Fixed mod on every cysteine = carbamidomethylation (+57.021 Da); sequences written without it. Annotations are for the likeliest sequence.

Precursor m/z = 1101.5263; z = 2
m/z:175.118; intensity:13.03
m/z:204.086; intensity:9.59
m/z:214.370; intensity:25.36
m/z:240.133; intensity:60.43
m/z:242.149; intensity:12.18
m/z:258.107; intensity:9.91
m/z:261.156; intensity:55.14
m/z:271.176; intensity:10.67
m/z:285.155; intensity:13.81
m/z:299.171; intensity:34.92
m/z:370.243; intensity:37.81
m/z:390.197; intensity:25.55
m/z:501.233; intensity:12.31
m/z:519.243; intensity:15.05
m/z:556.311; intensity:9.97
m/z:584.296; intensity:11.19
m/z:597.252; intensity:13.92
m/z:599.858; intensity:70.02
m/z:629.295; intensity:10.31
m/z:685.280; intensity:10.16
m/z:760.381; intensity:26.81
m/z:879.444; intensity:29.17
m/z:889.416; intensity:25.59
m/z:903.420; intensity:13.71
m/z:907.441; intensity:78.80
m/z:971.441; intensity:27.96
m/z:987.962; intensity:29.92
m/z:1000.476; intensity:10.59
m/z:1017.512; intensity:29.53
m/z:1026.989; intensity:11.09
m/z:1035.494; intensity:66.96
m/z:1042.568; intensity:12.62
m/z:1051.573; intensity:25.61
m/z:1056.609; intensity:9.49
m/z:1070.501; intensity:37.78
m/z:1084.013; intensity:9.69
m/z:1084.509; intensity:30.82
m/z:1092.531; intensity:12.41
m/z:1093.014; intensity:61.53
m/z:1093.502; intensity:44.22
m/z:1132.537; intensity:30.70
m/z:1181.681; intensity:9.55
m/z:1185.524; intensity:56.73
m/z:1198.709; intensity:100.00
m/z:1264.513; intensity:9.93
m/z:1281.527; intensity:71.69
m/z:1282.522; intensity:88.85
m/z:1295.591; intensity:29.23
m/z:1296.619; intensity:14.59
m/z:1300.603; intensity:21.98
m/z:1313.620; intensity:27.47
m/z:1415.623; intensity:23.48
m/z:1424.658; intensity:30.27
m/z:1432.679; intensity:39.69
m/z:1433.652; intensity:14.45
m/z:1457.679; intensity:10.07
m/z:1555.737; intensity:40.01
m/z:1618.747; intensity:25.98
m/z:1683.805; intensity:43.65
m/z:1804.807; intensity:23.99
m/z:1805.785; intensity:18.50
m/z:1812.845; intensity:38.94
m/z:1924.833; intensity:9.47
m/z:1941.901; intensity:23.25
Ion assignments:
261.156 y2 +KN
390.197 y3 +E
519.243 y4 +E
760.381 y6 +LQ
889.416 y7 +E
1017.512 y8 +K
1132.537 y9 +D
1295.591 y10 +Y
1432.679 y11 +H
1618.747 y12 +W
1804.807 y14 +GE
987.962 y16^2 +GL
285.155 b4
584.296 b7 +LGE
907.441 b9 +WH
1070.501 b10 +Y
1185.524 b11 +D
1313.620 b12 +K
1555.737 b14 +EL
1683.805 b15 +Q
1812.845 b16 +E
1941.901 b17 +E
971.441 b17^2
1035.494 b18^2 +K
501.233 y4-H2O
629.295 y5-H2O
1000.476 y8-NH3
1415.623 y11-NH3
1296.619 b12-NH3
1424.658 b13-H2O
1026.989 b18-NH3^2
556.311 a7
879.444 a9
1092.531 precursor-H2O^2
1093.014 precursor-NH3^2
242.149 internal-LQ
258.107 internal-QE
299.171 internal-GAGL
Candidates: {"VGAGLGEWHYDKELQEEKN": "almost certain, 99%"}
Modified residues: none | Chemical formula: C97H144N26O33 | Theoretical neutral mass: 2201.0389 Da | Precursor error: -0.4 ppm | Explained intensity: 60% | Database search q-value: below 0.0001 | From protein: Ferritin (DPMN_005114, A0A9D4RTK9) | Location: 156-174 | Species: Dreissena polymorpha | Neutral mass: 2201.038 Da

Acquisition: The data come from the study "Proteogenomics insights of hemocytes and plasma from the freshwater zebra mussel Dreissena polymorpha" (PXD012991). This one is from Dreissena polymorpha. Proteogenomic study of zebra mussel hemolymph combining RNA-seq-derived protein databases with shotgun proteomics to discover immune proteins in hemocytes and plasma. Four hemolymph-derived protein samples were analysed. The protein sample was treated with trypsin for digestion. Acquisition was done on Q Exactive.